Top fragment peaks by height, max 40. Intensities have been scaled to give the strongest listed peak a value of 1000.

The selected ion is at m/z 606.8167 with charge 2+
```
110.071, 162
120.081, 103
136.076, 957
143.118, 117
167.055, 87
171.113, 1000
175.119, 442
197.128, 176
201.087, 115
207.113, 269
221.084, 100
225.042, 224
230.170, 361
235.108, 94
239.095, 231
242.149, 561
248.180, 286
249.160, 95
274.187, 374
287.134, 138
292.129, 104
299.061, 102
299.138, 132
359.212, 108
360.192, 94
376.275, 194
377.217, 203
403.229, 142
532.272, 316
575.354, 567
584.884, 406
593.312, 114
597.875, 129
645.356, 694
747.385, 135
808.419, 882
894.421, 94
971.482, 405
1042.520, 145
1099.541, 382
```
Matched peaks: 171.11 b2, 136.08 Imm-Y, 808.42 y6, 645.36 y5, 242.15 b3, 175.12 y1, 971.48 y7, 1099.54 y9, 274.19 y2, 532.27 y4, 207.11 internal-AY-CO, 1042.52 y8, 403.23 y3, 143.12 a2, 292.13 internal-GAY, 235.11 internal-AY
Putative peptide: LGAYYLEEVR
Confidence: almost certain, 99%
Lower-ranked matches: none
Modified residues: none
Formula: C56H85N13O17
Intensity explained: 61%
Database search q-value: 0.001
Observed mass: 1211.619 Da

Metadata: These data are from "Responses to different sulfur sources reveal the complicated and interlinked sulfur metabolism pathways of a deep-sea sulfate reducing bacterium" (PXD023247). This one is from Oceanidesulfovibrio marinus. The proteins underwent trypsin digestion. The measurements used Q Exactive Plus as the mass spectrometer and HCD for fragmentation.